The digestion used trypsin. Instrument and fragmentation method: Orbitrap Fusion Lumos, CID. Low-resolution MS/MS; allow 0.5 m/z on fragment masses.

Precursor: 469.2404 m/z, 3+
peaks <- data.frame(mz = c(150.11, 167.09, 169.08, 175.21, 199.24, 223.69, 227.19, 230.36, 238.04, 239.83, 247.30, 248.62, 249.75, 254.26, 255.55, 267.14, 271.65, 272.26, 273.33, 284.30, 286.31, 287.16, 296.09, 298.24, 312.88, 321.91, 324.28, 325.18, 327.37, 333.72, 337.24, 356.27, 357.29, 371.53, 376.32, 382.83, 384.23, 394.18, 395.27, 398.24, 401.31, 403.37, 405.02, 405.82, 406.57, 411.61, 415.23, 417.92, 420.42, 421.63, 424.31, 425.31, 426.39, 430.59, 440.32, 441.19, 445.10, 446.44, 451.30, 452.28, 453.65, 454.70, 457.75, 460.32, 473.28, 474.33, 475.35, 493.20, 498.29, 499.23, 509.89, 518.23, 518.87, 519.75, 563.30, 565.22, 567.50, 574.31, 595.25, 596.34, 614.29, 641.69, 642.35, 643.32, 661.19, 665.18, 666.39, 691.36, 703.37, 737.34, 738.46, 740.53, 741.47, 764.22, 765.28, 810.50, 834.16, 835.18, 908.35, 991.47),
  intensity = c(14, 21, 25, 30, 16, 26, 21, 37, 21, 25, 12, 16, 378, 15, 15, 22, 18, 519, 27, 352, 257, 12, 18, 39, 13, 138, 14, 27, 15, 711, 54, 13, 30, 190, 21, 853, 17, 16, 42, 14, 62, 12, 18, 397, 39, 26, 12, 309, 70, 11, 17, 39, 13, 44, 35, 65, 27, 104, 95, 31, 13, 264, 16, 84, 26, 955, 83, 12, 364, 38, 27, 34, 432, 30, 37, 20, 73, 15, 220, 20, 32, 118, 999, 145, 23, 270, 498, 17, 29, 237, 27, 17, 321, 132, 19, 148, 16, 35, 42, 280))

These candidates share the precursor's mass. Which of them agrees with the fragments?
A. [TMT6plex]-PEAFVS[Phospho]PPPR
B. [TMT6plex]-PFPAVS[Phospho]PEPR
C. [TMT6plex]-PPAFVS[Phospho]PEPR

B, [TMT6plex]-PFPAVS[Phospho]PEPR. Totals of matched b and y ions: 5 for A, 15 for B and 13 for C.

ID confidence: 99%
Marked peaks:
mz,ion
175.21,y1
272.26,y2
401.31,y3
498.29,y4
249.75,y4^2
665.18,y5
764.22,y6
382.83,y6^2
474.33,b2
286.31,b3^2
642.35,b4
321.91,b4^2
741.47,b5
371.53,b5^2
908.35,b6
284.30,y5-98^2
737.34,y7-98
810.50,b6-98
405.82,b6-98^2
518.87,b8-98^2
417.92,y8-98^2 or y7^2
454.70,b6^2 or b7-98^2
475.35,b2 iso1
499.23,y4 iso1
643.32,b4 iso1
738.46,y7-98 iso1
765.28,y6 iso1